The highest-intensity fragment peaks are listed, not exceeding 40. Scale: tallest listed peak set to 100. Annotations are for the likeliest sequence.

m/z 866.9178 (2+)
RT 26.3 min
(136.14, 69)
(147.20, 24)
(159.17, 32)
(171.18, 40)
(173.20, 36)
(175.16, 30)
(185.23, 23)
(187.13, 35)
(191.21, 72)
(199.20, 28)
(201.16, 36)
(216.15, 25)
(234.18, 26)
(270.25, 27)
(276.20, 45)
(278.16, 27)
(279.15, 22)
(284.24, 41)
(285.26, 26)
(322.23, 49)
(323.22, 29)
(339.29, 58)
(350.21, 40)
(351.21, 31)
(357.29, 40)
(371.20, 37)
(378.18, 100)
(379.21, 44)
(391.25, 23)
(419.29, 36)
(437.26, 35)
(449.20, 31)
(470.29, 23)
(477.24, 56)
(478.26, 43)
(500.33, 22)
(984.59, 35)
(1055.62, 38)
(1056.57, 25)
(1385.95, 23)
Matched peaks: y1 +K (147.20); y2 +H (284.24); y4 +SE (500.33); b2 +YW (350.21); b3 +S (437.26); b3-H2O (419.29); a2 (322.23); imm(W) (159.17)
Proposed peptide: YWSLEAGGGIQASEHK
Estimated probability: 90%
Close rivals: none
PTMs: none
Elemental formula: C77H113N21O25
Monoisotopic mass: 1731.8216 Da
Precursor error: -0.3 ppm
Intensity explained: 19%
Order not fixed by the main ion series: Y1-W2, L4-A12, S13-E14

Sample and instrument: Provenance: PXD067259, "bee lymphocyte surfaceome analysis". Source species: Apis mellifera. Recorded for this sample: material: hemocytes; extract: cell-surface tryptic shaving peptides. Peptides were produced with trypsin as the protease. Spectra were acquired by HCD fragmentation; the instrument was Orbitrap Exploris 240. MS2 resolution: low (0.5 m/z tolerance).